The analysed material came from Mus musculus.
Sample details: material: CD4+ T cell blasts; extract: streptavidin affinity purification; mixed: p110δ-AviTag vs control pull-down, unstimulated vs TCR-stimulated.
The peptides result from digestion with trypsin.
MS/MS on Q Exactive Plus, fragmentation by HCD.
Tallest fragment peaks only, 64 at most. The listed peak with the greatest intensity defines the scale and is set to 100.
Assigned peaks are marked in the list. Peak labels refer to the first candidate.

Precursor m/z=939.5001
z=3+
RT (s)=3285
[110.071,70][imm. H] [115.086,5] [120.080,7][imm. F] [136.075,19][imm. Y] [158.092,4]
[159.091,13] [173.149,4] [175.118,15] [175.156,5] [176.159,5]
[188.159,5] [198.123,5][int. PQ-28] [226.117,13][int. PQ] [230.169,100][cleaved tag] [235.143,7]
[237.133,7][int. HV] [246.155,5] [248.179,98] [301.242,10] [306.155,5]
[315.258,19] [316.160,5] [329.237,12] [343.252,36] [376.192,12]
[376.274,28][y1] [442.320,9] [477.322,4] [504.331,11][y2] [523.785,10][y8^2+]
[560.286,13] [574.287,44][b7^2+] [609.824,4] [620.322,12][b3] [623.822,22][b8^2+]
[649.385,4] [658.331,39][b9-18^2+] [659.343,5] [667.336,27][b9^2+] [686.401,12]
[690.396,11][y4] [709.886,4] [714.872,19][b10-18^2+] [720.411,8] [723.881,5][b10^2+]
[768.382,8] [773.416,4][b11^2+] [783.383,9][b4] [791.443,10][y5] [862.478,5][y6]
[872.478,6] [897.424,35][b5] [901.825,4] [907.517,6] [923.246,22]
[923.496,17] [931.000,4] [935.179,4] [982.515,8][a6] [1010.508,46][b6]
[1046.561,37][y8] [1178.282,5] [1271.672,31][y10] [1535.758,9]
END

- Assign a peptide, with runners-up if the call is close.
  [TMT6plex]-ENFYNIHVSLVPQPSATGEQK[TMT6plex]
ID confidence: 99%
Next best: n/a

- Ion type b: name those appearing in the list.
  b3, b4, b5, b6, b7, b8, b9, b10 and b11.

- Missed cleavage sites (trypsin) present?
  It has none.